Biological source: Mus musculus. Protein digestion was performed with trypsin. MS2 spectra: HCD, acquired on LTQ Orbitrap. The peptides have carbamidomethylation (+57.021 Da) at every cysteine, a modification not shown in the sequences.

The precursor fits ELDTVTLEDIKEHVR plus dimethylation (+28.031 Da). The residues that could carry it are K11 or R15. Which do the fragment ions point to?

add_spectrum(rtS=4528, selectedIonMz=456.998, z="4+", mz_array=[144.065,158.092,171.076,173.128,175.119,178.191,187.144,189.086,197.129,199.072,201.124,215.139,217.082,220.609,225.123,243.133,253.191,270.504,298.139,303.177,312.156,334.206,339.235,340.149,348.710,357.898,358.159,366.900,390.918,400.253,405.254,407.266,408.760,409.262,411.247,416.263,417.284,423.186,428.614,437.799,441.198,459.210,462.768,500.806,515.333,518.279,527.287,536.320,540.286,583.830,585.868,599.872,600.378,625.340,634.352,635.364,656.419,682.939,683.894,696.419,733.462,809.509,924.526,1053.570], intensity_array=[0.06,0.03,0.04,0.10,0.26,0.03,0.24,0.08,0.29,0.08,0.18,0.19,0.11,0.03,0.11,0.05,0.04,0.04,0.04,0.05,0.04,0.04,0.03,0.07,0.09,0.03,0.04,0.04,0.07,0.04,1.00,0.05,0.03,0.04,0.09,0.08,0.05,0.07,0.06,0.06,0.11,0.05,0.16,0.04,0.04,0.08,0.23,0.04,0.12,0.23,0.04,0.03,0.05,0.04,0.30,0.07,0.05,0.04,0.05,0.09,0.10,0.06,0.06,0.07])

The ions y1 at 175.119, y3 at 411.247 and y4 at 540.286 fit K11 and not R15. The modification is assigned to K11: ELDTVTLEDIK[Dimethyl]EHVR.

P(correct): 0.90
Annotated peaks:
m/z 405.254: y6 2+
m/z 634.352: y10 2+
m/z 175.119: y1
m/z 527.287: y8 2+
m/z 583.830: y9 2+
m/z 215.139: a2
m/z 201.124: int. TV
m/z 462.768: y7 2+
m/z 540.286: y4
m/z 217.082: int. DT
m/z 225.123: b2-H2O
m/z 441.198: b4-H2O
m/z 173.128: int. TV-CO
m/z 411.247: y3
m/z 696.419: y5
m/z 348.710: y5 2+
m/z 518.279: y8-H2O 2+
m/z 199.072: int. DT-H2O
m/z 189.086: int. DT-CO
m/z 1053.570: y8
m/z 340.149: b3-H2O
m/z 924.526: y7
m/z 809.509: y6
m/z 459.210: b4
m/z 683.894: y11 2+
m/z 243.133: b2
m/z 270.504: y6 3+
m/z 536.320: int. IK[Dimethyl]EH
m/z 358.159: b3
m/z 625.340: y10-H2O 2+
m/z 158.092: y1-NH3